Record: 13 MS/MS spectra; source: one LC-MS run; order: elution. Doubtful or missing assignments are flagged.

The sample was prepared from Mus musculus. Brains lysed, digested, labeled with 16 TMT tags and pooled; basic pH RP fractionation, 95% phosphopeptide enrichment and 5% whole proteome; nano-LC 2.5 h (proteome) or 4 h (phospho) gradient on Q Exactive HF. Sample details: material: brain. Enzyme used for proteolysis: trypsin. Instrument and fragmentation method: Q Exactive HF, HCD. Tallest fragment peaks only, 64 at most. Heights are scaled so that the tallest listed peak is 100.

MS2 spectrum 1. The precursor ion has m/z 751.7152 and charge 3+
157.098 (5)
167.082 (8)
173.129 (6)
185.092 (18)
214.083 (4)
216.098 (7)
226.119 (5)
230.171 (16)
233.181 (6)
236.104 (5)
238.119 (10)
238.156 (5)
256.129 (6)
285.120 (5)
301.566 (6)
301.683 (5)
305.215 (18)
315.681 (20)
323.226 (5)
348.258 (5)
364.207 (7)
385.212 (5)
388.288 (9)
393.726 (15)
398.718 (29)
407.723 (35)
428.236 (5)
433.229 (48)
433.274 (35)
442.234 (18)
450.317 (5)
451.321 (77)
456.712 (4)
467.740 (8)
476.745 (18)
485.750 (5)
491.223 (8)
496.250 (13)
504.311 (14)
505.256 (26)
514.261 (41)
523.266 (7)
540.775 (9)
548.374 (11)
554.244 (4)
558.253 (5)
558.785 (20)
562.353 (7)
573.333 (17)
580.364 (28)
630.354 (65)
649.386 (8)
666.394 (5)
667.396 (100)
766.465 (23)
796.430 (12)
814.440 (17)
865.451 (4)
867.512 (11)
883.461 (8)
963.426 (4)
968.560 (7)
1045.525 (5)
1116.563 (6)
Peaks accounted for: y1 +K(tmtpro) 451.321; y2 +E 580.364; y3 +S 667.396; y4 +V 766.465; y5 +T 867.512; y6 +T 968.560; b1 +(tmtpro)-Q 433.274; b2 +A 504.311; y2-H2O 562.353; y3-H2O 649.386; b3-H3PO4 573.333; b4-H3PO4 630.354; b6-H3PO4 814.440; b9-H3PO4 1045.525; b10-H3PO4 1116.563; int. PS-CO 157.098; int. PS-H2O 167.082; int. PS 185.092; int. SGA 216.098; cleaved tag 305.215
First choice: (tmtpro)-QAS(ph)GPSSSGAATTVSEK(tmtpro), probability 99%
Bonds covered: 8 of 16

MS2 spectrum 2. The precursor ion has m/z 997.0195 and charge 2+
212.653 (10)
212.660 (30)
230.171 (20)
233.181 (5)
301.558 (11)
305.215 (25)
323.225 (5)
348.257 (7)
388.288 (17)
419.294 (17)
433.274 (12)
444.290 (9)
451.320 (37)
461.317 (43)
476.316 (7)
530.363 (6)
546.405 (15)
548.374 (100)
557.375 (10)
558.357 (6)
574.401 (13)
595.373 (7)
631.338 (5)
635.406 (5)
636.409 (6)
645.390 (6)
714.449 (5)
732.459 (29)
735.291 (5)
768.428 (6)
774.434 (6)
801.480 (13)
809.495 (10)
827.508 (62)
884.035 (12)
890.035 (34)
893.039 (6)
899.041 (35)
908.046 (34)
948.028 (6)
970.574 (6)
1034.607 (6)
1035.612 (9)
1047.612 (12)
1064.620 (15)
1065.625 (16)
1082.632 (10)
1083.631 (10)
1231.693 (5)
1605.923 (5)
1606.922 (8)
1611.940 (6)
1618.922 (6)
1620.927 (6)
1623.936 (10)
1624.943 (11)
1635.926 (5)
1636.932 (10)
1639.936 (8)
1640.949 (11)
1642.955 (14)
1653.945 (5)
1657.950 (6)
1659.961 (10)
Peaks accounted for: y1 +K(tmtpro) 451.320; y2 +P 548.374; y3 +S 635.406; y4 +P 732.459; b1 +(tmtpro)-R 461.317; b2 +L 574.401; y2-H2O 530.363; y4-H2O 714.449; y5-H3PO4 801.480; b2-NH3 557.375; b5-H3PO4 827.508; a2 546.405; cleaved tag 305.215; y3 M+1 636.409
First choice: (tmtpro)-RLPSS(ph)PAS(ph)PSPK(tmtpro) with an M+1 precursor, probability 65%; (tmtpro)-RLPS(ph)SPAS(ph)PSPK(tmtpro) with an M+1 precursor, probability 20%; (tmtpro)-RLPSS(ph)PASPS(ph)PK(tmtpro) with an M+1 precursor, probability 10%
The fragments leave the site open.

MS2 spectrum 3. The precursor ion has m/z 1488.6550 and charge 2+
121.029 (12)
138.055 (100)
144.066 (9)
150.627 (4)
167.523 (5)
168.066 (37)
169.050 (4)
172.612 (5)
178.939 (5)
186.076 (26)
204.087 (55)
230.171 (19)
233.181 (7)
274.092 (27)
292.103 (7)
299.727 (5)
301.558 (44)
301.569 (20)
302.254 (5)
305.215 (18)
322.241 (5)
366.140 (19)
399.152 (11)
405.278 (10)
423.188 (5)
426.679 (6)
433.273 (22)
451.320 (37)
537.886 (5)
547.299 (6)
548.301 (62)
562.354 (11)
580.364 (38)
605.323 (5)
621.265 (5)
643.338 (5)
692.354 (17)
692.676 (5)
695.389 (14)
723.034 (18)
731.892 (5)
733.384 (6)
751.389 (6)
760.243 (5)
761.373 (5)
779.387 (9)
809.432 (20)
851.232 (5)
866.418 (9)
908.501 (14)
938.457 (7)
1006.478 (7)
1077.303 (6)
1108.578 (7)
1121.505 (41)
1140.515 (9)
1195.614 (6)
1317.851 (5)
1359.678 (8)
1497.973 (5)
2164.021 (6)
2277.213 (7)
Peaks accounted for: y1 +K(tmtpro) 451.320; y2 +E 580.364; y3 +D 695.389; y4 +N 809.432; y5 +V 908.501; y7 +AE 1108.578; y8 +S 1195.614; b1 +(tmtpro)-Q 433.273; b2 +D 548.301; b3 +G 605.323; b4 +S 692.354; b5 +S 779.387; b6 +S 866.418; y2-H2O 562.354; b5-H2O 761.373; b8-H3PO4 1006.478; b9-H3PO4 1121.505; a1 405.278; a5 751.389; int. DPDA 399.152; cleaved tag 305.215
First choice: (tmtpro)-QDGSSSAS(ph)DPDADYSAEVNDEK(tmtpro) with an M+1 precursor, probability 90%; (tmtpro)-QDGSSS(ph)ASDPDADYSAEVNDEK(tmtpro) with an M+1 precursor, probability 5%
The fragments leave the site open.
Bonds covered: 13 of 21

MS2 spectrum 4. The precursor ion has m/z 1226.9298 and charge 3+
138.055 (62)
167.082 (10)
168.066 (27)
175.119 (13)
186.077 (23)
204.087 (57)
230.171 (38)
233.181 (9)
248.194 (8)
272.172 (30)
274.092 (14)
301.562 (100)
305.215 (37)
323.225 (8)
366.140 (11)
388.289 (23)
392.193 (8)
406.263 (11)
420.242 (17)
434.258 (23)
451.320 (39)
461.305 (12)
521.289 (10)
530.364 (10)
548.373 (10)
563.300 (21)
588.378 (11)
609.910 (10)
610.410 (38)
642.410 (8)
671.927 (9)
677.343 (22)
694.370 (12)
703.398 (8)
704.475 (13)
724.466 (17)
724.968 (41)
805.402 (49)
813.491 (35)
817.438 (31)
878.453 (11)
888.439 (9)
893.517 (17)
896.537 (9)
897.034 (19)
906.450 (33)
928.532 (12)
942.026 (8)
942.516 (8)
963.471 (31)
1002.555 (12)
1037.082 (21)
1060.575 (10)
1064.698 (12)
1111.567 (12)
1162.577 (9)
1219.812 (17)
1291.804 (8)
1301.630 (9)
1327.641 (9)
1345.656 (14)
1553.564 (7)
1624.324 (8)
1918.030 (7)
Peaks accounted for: y1 +R 175.119; y2 +P 272.172; y3 +K(tmtpro) 704.475; y5++ +M(ox)K(tmtpro) 642.410; y10++ 928.532; b1 +(tmtpro)-E 434.258; b2 +E 563.300; b3 +N 677.343; b4 +Q 805.402; b5 +T 906.450; b6 +G 963.471; y5-CH4SO 1219.812; y5-CH4SO++ 610.410; y10-CH4SO++ 896.537; b5-H2O 888.439; b10-H3PO4 1345.656; a1 406.263; a5 878.453; cleaved tag 305.215; y10-CH4SO++ M+1 897.034
First choice: (tmtpro)-EENQTGPTTT(ph)PS(ph)DTQDLDM(ox)K(tmtpro)K(tmtpro)PR with an M+1 precursor, probability 40%; (tmtpro)-EENQTGPT(ph)TTPS(ph)DTQDLDM(ox)K(tmtpro)K(tmtpro)PR with an M+1 precursor, probability 25%; (tmtpro)-EENQTGPTT(ph)TPS(ph)DTQDLDM(ox)K(tmtpro)K(tmtpro)PR with an M+1 precursor, probability 20%
The fragments leave the site open.

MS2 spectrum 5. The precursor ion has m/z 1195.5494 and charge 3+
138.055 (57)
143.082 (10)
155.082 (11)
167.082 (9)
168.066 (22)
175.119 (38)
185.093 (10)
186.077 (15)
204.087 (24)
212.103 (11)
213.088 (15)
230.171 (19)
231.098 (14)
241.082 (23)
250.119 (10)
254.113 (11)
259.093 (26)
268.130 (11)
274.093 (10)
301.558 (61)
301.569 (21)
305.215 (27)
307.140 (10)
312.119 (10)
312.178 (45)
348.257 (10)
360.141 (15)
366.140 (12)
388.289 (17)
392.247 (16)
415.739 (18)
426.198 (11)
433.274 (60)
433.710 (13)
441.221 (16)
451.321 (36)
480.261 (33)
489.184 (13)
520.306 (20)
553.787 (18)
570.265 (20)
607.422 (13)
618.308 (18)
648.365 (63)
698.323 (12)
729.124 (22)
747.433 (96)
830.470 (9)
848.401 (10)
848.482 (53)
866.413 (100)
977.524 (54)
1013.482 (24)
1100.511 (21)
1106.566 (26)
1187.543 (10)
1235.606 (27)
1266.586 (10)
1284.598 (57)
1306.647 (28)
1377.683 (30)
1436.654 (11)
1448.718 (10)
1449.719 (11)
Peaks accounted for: y1 +R 175.119; y2 +H 312.178; y3 +E 441.221; y4 +E 570.265; y5 +Q 698.323; y7 +PA 866.413; y7++ 433.710; y8 +F 1013.482; y9 +S 1100.511; y10 +S 1187.543; y11 +P 1284.598; b1 +(tmtpro)-Q 433.274; b2 +S 520.306; b3 +Q 648.365; b4 +V 747.433; b5 +T 848.482; b6 +E 977.524; b7 +E 1106.566; b8 +E 1235.606; b9 +A 1306.647; b10 +A 1377.683; b11 +A 1448.718; y7-H2O 848.401; y11-H2O 1266.586; b5-H2O 830.470; int. AA 143.082; int. GP 155.082; int. PS-H2O 167.082; int. PS 185.093; int. TE-H2O 213.088; int. TE 231.098; int. EE-H2O 241.082; int. EE 259.093; int. TEE 360.141; int. PAQE 426.198; int. TEEE 489.184; cleaved tag 305.215; b11 M+1 1449.719
First choice: (tmtpro)-QSQVTEEEAAAAQTEGPST(ph)PSSFPAQEEHR with an M+1 precursor, probability 75%; (tmtpro)-QSQVTEEEAAAAQTEGPS(ph)TPSSFPAQEEHR with an M+1 precursor, probability 15%; (tmtpro)-QSQVTEEEAAAAQT(ph)EGPSTPSSFPAQEEHR with an M+1 precursor, probability 5%
The fragments leave the site open.

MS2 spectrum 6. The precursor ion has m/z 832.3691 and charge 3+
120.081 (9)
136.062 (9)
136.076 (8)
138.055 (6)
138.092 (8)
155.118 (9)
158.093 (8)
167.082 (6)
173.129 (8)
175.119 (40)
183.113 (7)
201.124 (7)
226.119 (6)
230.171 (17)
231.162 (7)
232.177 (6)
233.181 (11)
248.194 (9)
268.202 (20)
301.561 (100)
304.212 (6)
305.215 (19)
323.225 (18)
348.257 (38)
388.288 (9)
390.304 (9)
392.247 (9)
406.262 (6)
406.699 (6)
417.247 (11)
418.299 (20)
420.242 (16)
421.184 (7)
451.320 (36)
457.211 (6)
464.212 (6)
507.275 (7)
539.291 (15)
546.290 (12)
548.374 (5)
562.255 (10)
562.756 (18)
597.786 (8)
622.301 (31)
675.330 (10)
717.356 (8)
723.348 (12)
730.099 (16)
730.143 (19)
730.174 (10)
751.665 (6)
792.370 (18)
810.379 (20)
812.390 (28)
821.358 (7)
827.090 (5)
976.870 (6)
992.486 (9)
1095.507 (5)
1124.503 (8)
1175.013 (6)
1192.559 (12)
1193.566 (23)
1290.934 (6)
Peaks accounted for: y1 +R 175.119; y3 +LE 417.247; y4 +E 546.290; y5 +E 675.330; y6 +H 812.390; y6++ 406.699; y7++ +D 464.212; b1 +(tmtpro)-D 420.242; b2 +S 507.275; b3 +D 622.301; b4 +T 723.348; b5 +S 810.379; y1-NH3 158.093; y9-H3PO4 1095.507; y10-H3PO4 1192.559; b5-H2O 792.370; b7-H3PO4 992.486; a1 392.247; cleaved tag 305.215; y10-H3PO4 M+1 1193.566
First choice: (tmtpro)-DSDTSIS(ph)IPS(ph)VDHEELER with an M+2 precursor, probability 60%; (tmtpro)-DSDTS(ph)ISIPS(ph)VDHEELER with an M+2 precursor, probability 40%
The fragments leave the site open.

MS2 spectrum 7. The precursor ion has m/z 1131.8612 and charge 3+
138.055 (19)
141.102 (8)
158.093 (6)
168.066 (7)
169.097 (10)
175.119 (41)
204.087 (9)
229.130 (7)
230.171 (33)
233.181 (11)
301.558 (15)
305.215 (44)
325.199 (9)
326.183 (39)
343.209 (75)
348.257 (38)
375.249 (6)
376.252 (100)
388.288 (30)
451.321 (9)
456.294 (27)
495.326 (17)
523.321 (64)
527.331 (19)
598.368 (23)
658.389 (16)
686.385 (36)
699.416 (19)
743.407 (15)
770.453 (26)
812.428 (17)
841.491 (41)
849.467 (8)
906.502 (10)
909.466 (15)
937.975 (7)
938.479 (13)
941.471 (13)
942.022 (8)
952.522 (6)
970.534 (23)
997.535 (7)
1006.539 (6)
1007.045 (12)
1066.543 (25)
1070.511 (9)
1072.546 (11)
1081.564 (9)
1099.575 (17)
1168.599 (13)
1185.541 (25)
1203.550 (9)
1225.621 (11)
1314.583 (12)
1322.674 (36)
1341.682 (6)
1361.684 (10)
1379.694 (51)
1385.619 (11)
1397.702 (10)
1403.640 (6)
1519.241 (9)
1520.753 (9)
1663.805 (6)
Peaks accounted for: y1 +R 175.119; y3 +PA 343.209; y4 +L 456.294; y5 +A 527.331; y6 +A 598.368; y7 +T 699.416; y8 +A 770.453; y9 +A 841.491; y10 +E 970.534; y11 +E 1099.575; b1 +(tmtpro)-A 376.252; b2 +F 523.321; b3 +Y 686.385; b4 +G 743.407; y1-NH3 158.093; y2-NH3 229.130; y3-H2O 325.199; y3-NH3 326.183; y10-H2O 952.522; y11-H2O 1081.564; y12-H3PO4 1168.599; y13-H3PO4 1225.621; y14-H3PO4 1322.674; y15-H3PO4 1379.694; y16-H3PO4++ 906.502; y17-H3PO4++ 942.022; y18-H3PO4++ 1006.539; b5-H3PO4 812.428; b6-H3PO4 941.471; b7-H3PO4 1070.511; b8-H3PO4 1185.541; b9-H3PO4 1314.583; b10-H3PO4 1385.619; b11-H3PO4++ 909.466; b12-H3PO4++ 937.975; a1 348.257; a2 495.326; a3 658.389; int. PA-CO 141.102; int. PA 169.097; cleaved tag 305.215; b12-H3PO4++ M+1 938.479; y18-H3PO4++ M+1 1007.045
First choice: (tmtpro)-AFYGS(ph)EEDEAK(tmtpro)GPGS(ph)EEAATAALPAR with an M+1 precursor, probability 99%
Bonds covered: 14 of 25

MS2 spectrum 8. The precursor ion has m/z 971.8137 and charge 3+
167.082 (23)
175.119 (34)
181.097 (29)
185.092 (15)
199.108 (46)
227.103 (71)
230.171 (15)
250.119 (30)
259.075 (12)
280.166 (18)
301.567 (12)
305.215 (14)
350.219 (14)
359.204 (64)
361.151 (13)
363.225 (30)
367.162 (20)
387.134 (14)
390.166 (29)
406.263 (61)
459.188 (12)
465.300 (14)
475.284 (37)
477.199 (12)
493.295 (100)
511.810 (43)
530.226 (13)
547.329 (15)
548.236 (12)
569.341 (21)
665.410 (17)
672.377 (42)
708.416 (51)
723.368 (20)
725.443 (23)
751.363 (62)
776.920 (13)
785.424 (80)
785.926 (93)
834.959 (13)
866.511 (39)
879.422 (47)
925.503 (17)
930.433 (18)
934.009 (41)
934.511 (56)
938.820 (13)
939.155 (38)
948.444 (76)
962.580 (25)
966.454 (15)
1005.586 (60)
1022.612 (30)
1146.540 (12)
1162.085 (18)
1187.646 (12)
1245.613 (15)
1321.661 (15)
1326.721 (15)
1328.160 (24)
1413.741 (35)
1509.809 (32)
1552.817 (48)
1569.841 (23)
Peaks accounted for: y1 +R 175.119; y3 +PS 359.204; y6 +PIR 725.443; y6++ 363.225; y9 +PSL 1022.612; y9++ 511.810; y10++ +A 547.329; y12++ +YS 672.377; y14 +PE 1569.841; y14++ 785.424; y15++ +V 834.959; y17++ +PT 934.009; b1 +[+304.2071]-T 406.263; b2 +S 493.295; b4 +PC[+58.0055] 751.363; b5 +Q 879.422; y6-NH3 708.416; y9-NH3 1005.586; y12-NH3 1326.721; y14-NH3 1552.817; y17-NH3++ 925.503; b2-H2O 475.284; b6-H3PO4 948.444; b8-H3PO4 1146.540; b9-H3PO4 1245.613; a2 465.300; a4 723.368; prec-H3PO4+++ 938.820; int. SP-H2O 167.082; int. PT-H2O 181.097; int. SP 185.092; int. PT 199.108; int. PE 227.103; int. PC[+58.0055] 259.075; int. PC[+58.0055]Q 387.134; int. PEY 390.166; int. PEYS 477.199; int. PEYSA 548.236; cleaved tag 305.215; y14++ M+1 785.926; y17++ M+1 934.511; prec-H3PO4+++ M+1 939.155
First choice: [+304.2071]-TSPC[+58.0055]QS[+79.9663]PTVPEYSAPSLPIRPSR with an M+1 precursor, probability 85%; [+304.2071]-TSPC[+58.0055]QSPT[+79.9663]VPEYSAPSLPIRPSR with an M+1 precursor, probability 5%
The fragments leave the site open.

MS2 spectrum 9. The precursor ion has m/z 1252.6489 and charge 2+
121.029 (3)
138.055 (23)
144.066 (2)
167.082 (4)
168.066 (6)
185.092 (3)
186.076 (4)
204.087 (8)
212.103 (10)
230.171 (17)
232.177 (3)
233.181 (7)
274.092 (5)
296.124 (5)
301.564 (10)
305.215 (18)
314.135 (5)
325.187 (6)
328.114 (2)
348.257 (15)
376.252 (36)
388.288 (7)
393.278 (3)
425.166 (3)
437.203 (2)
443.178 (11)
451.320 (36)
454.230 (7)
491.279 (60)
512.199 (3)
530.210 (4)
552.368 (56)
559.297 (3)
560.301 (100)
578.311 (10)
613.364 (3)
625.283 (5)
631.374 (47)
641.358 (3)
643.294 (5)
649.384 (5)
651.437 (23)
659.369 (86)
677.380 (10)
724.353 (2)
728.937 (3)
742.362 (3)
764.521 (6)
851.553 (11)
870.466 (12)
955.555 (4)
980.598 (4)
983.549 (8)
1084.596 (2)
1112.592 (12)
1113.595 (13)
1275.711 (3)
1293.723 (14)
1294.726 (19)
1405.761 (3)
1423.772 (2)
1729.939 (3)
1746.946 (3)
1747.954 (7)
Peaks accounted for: y1 +K(tmtpro) 451.320; y2 +T 552.368; y3 +V 651.437; y4 +L 764.521; y5 +S 851.553; y6 +E 980.598; y9 +PSE 1293.723; y13 1746.946; b1 +(tmtpro)-A 376.252; b2 +D 491.279; y9-H2O 1275.711; b3-H3PO4 560.301; b4-H3PO4 659.369; b6-H3PO4 870.466; b7-H3PO4 983.549; b8-H3PO4 1112.592; a1 348.257; int. PS-H2O 167.082; int. PS 185.092; int. PN 212.103; int. EPS-H2O 296.124; int. EPS 314.135; int. PNL 325.187; int. EPSE 443.178; int. PNLE 454.230; int. PSEES 530.210; int. PSEESL 643.294; cleaved tag 305.215; b8-H3PO4 M+1 1113.595; y9 M+1 1294.726; y13 M+1 1747.954
First choice: (tmtpro)-ADS(ph)VPNLEPSEESLVTK(tmtpro) with an M+1 precursor, probability 99%
Bonds covered: 10 of 16

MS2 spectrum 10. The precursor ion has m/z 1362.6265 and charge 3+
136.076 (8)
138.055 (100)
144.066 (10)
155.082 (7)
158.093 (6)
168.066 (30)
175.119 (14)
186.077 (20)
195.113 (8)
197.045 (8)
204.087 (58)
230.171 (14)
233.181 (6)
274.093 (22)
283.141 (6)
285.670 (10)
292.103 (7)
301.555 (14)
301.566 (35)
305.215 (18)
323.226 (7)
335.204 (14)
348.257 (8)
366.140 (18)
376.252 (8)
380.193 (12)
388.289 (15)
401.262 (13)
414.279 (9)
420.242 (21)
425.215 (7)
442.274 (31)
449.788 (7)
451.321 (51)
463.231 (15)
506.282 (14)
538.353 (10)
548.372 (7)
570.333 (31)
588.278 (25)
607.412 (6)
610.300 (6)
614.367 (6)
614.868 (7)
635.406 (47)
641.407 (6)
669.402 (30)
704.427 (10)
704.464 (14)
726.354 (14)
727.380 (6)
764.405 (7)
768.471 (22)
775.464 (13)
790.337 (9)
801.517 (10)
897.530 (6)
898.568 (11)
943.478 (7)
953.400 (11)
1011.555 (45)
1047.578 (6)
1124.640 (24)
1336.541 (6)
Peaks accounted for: y1 +K(tmtpro) 451.321; y2 +S 538.353; y3 +P 635.406; b1 +(tmtpro)-D 420.242; b5++ 614.367; y4-H3PO4 704.427; y5-H3PO4 775.464; y8-H3PO4 1047.578; cleaved tag 305.215; b5++ M+1 614.868
First choice: (tmtpro)-DIK(tmtpro)FDDS(ph)DTEQIAEEGDDNLANSAS(ph)PSK(tmtpro) with an M+2 precursor, probability 50%; (tmtpro)-DIK(tmtpro)FDDSDT(ph)EQIAEEGDDNLANSAS(ph)PSK(tmtpro) with an M+2 precursor, probability 30%
The fragments leave the site open.

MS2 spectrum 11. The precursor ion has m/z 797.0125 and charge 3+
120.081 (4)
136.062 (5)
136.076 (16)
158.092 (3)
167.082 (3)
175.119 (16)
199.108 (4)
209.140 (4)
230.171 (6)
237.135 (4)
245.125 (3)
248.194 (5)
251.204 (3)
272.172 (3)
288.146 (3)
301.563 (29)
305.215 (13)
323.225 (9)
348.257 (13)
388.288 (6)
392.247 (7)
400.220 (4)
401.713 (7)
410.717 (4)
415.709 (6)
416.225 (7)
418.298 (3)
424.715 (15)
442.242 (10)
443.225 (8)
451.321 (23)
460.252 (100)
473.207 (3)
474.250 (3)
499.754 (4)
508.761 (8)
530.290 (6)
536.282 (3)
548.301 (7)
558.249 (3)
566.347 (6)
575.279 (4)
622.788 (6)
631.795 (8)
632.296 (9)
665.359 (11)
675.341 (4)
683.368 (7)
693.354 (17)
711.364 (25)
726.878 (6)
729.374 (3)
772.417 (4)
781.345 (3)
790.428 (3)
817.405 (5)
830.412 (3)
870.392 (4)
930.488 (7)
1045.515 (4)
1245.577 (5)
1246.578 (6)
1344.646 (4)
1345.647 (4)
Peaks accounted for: y1 +R 175.119; y4 +PTS 460.252; y5 +D 575.279; y5++ 288.146; y7 +LE 817.405; y8 +L 930.488; y9 +D 1045.515; b1 +(tmtpro)-S 392.247; y1-NH3 158.092; y2-NH3 245.125; y4-H2O 442.242; y4-NH3 443.225; y5-NH3 558.249; y11-H3PO4 1245.577; y12-H3PO4 1344.646; y13-H2O++ 781.345; b3-H3PO4 548.301; b4-H3PO4 711.364; b5-H3PO4++ 424.715; b6-H3PO4++ 474.250; int. PT 199.108; int. HV-CO 209.140; int. HV 237.135; Y immonium 136.076; cleaved tag 305.215; y11-H3PO4 M+1 1246.578; y12-H3PO4 M+1 1345.647
First choice: (tmtpro)-SSS(ph)YHVS(ph)MDLLEDPTSR with an M+1 precursor, probability 55%; (tmtpro)-SS(ph)SYHVS(ph)MDLLEDPTSR with an M+1 precursor, probability 40%
The fragments leave the site open.

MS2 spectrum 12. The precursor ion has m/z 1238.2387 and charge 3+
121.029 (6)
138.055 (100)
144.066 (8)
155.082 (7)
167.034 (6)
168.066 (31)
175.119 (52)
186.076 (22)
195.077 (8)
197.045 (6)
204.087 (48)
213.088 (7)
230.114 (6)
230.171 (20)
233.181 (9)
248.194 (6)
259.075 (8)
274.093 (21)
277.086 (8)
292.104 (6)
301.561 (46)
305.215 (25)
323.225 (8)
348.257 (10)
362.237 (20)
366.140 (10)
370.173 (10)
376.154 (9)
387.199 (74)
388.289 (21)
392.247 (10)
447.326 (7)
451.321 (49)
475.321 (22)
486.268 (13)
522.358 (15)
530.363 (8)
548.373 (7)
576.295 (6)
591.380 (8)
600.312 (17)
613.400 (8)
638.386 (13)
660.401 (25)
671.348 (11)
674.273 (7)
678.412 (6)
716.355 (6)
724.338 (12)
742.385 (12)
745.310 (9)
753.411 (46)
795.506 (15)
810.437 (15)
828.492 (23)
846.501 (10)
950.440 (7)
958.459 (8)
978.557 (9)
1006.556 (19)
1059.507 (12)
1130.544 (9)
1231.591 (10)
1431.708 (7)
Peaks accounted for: y1 +R 175.119; y3 +PD 387.199; y4 +V 486.268; y5 +N 600.312; y6 +A 671.348; y7 +A 742.385; y9 +SE 958.459; y10 +T 1059.507; y11 +A 1130.544; y12 +T 1231.591; y14 +SL 1431.708; y14++ 716.355; b1 +(tmtpro)-S 392.247; b3 +S(ph)D 674.273; b4 +A 745.310; y3-NH3 370.173; b3-H3PO4 576.295; b7-H3PO4 950.440; int. M(ox)EV 376.154; cleaved tag 305.215
First choice: (tmtpro)-SS(ph)DASSESVQTVSQM(ox)EVQSLTATSEAANVPDR with an M+1 precursor, probability 80%

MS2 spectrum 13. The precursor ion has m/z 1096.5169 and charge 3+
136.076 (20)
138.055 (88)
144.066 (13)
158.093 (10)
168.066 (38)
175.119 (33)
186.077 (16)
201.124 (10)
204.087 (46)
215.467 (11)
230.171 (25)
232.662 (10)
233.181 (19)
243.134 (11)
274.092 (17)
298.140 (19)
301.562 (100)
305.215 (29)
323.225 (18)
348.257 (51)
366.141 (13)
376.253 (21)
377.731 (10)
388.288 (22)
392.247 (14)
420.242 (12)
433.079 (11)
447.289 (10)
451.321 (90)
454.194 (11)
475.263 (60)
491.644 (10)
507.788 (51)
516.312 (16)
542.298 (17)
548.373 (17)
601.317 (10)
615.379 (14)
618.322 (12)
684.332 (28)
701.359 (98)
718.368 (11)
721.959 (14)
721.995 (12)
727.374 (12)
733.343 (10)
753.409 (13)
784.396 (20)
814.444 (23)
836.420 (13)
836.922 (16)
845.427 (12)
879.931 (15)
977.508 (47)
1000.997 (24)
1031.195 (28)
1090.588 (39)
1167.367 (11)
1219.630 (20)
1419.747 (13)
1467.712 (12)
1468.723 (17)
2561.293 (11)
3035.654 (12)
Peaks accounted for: y1 +R 175.119; y4 +AQT 475.263; y6 +PE 701.359; y7 +I 814.444; y8 +Y 977.508; y9 +I 1090.588; y10 +E 1219.630; y12 +SI 1419.747; b1 +(tmtpro)-A 376.253; b2 +A 447.289; y1-NH3 158.093; y6-NH3 684.332; y10-H2O++ 601.317; y15-NH3++ 845.427; b3-H3PO4 516.312; b4-H3PO4 615.379; b7-H3PO4++ 507.788; a1 348.257; int. PEA 298.140; Y immonium 136.076; cleaved tag 305.215
First choice: (tmtpro)-AAS(ph)VRQN(deam)S(ph)ATESAESIEIYIPEAQTR with an M+1 precursor, probability 70%; (tmtpro)-AAS(ph)VRQ(deam)NS(ph)ATESAESIEIYIPEAQTR with an M+1 precursor, probability 5%; (tmtpro)-AAS(ph)VRQNSATES(ph)AESIEIYIPEAQTR with an M+2 precursor, probability 5%